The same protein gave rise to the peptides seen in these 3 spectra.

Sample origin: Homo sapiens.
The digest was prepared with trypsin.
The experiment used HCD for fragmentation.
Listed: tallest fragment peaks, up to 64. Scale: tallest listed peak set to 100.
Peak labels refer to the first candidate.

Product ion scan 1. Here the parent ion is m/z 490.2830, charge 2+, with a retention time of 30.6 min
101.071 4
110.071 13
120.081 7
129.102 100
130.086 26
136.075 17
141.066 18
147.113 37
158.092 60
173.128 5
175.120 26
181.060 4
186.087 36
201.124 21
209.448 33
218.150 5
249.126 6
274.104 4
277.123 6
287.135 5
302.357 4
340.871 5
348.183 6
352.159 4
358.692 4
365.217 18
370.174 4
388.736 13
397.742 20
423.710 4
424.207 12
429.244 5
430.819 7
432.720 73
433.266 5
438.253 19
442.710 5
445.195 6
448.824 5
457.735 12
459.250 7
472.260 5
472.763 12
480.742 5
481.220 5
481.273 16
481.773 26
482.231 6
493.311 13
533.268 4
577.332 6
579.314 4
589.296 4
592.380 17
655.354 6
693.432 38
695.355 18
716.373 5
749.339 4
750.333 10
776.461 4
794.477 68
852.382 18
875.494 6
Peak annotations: 147.113 y1 +K | 218.150 y2 +A | 365.217 y3 +F | 493.311 y4 +K | 592.380 y5 +V | 693.432 y6 +T | 794.477 y7 +T | 397.742 y7(2+) | 186.087 b2 +NA | 287.135 b3 +T | 129.102 y1-H2O | 130.086 y1-NH3 | 201.124 y2-NH3 | 776.461 y7-H2O | 388.736 y7-H2O(2+) | 370.174 b4-H2O | 158.092 a2 | 481.273 p-H2O(2+) | 481.773 p-NH3(2+) | 120.081 F immonium
Likeliest peptide: NATTVKFAK
Est. probability: 99%
Other possibilities: n/a

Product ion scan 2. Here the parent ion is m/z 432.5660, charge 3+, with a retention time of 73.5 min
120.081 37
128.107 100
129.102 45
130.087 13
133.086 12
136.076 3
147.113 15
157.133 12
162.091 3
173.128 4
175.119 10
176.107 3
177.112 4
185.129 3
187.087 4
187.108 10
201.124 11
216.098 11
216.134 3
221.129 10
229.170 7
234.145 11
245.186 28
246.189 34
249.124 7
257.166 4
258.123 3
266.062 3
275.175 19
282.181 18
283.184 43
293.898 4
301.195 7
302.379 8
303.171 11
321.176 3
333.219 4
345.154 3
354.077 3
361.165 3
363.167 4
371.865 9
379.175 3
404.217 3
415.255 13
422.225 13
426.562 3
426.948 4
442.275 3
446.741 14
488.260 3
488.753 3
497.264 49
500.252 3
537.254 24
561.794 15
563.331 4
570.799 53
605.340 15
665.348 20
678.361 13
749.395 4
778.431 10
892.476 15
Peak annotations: 147.113 y1 +K | 234.145 y2 +S | 321.176 y3 +S | 422.225 y4 +T | 537.254 y5 +D | 665.348 y6 +K | 778.431 y7 +L | 892.476 y8 +N | 446.741 y8(2+) | 497.264 y9(2+) +T | 570.799 y10(2+) +F | 303.171 b2 +[Acetyl]-LF | 404.217 b3 +T | 488.260 b8(2+) | 129.102 y1-H2O | 130.087 y1-NH3 | 216.134 y2-H2O | 488.753 y9-NH3(2+) | 561.794 y10-H2O(2+) | 500.252 b4-H2O | 128.107 a1 | 275.175 a2 | 426.562 p-H2O(3+) | 216.098 int. TN | 221.129 int. FT-CO | 249.124 int. FT | 345.154 int. FTN-H2O | 363.167 int. FTN | 120.081 F immonium
Likeliest peptide: [Acetyl]-LFTNLKDTSSK
Est. probability: 99%
Other possibilities: n/a

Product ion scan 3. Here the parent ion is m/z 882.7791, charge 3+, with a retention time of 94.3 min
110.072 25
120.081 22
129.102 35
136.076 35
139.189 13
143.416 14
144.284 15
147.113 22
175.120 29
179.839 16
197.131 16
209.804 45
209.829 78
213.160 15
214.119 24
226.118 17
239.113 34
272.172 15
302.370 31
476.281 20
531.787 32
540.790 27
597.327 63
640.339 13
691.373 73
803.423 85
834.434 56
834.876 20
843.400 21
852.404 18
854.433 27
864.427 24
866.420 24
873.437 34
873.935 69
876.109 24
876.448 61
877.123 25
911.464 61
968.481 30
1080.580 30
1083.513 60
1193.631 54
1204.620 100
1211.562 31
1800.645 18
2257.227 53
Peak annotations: 175.120 y1 +R | 476.281 y4 +TLS | 691.373 y7 +GSA | 854.433 y8 +Y | 911.464 y9 +G | 968.481 y10 +G | 1083.513 y11 +N[Deamidated] | 1211.562 y12 +Q | 214.119 b2 +NV | 640.339 b6 | 1080.580 b10 | 540.790 b10(2+) | 1193.631 b11 +L | 597.327 b11(2+) | 531.787 b10-H2O(2+) | 877.123 p-NH3(3+) | 136.076 Y immonium
Likeliest peptide: NVNPKSPITELLEQN[Deamidated]GGYGSATLSR
Est. probability: 98%
Other possibilities: n/a

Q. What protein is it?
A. Cyclin-G-associated kinase (GAK, O14976).

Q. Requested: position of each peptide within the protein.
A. NVNPKSPITELLEQNGGYGSATLSR (321-345), LFTNLKDTSSK (385-395), NATTVKFAK (677-685).

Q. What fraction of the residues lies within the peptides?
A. That is 45 of 1311 residues, so 3%.